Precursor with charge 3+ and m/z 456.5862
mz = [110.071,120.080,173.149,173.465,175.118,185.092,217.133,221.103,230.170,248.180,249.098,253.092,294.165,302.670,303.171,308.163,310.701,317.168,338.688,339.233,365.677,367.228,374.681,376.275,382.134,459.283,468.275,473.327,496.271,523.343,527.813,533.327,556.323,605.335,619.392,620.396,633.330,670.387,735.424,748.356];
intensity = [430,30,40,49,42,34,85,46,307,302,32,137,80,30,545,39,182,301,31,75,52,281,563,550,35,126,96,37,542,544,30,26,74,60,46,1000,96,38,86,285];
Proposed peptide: [+229.1629]-HEHDPFK[+229.1629]
Assignment confidence: 0.99
Could also be: n/a
Source protein: Uncharacterized protein (CTHT_0024080, G0S549) | Position in protein: 88-94
Assigned peaks: {"376.275": "y1", "523.343": "y2", "620.396": "y3", "310.701": "y3^2", "735.424": "y4", "367.228": "b1", "496.271": "b2", "633.330": "b3", "317.168": "b3^2", "748.356": "b4", "374.681": "b4^2", "308.163": "b3-H2O^2", "365.677": "b4-H2O^2", "339.233": "a1", "468.275": "a2", "605.335": "a3", "253.092": "int HD", "382.134": "int EHD", "110.071": "imm H", "120.080": "imm F", "230.170": "whole tag"}

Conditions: The specimen is from Thermochaetoides thermophila. The sample: strain: CGMCC 3.17990; material: mycelium; medium: CCM medium; time: 3 days growth; temperature: 30, 50 and 55 °C mixed in one TMT set; fraction: 9. Protease for the digest: trypsin. Fragmentation by HCD; spectra measured on Q Exactive Plus.